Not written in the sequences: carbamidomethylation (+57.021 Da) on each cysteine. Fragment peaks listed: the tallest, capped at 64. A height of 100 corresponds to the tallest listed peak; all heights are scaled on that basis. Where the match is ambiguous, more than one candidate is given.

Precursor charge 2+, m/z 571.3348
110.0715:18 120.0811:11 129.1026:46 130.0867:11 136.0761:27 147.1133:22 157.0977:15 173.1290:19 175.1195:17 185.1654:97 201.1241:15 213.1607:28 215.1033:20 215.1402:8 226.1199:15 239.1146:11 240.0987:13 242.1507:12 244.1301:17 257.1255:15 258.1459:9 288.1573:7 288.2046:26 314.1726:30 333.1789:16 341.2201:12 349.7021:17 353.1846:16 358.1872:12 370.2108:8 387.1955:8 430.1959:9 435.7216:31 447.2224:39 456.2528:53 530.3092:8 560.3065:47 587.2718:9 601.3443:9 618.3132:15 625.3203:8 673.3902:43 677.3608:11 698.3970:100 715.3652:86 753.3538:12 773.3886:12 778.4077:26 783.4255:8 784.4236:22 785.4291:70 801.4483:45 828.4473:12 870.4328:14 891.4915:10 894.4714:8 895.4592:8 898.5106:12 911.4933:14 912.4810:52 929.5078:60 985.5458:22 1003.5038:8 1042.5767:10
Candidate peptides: {"VIQQILNGEK": "99%"}
Mods: none
Theoretical neutral mass: 1140.6503 Da
Precursor error: +4.2 ppm
Cleavages seen: 7 of 9
Neutral mass: 1140.655 Da
Peaks accounted for: y1-H2O+ at 129.1026 | y1-NH3+ at 130.0867 | y1+ at 147.1133 | a2+ at 185.1654 | b2+ at 213.1607 | y2-H2O+ at 258.1459 | y3+ at 333.1789 | b3+ at 341.2201 | internal-IQQ at 370.2108 | y4-NH3+ at 430.1959 | y4+ at 447.2224 | y8-H2O++ at 456.2528 | y5+ at 560.3065 | y6+ at 673.3902 | y7-NH3+ at 784.4236 | y7+ at 801.4483 | y8-H2O+ at 911.4933 | y8-NH3+ at 912.4810 | y8+ at 929.5078

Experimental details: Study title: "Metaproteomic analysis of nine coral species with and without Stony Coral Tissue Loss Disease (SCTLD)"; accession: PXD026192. Experimental condition: organism: Pseudodiploria clivosa; material: coral nubbin (tissue with skeleton). The digestion used trypsin. The measurements were made on Orbitrap Fusion Lumos.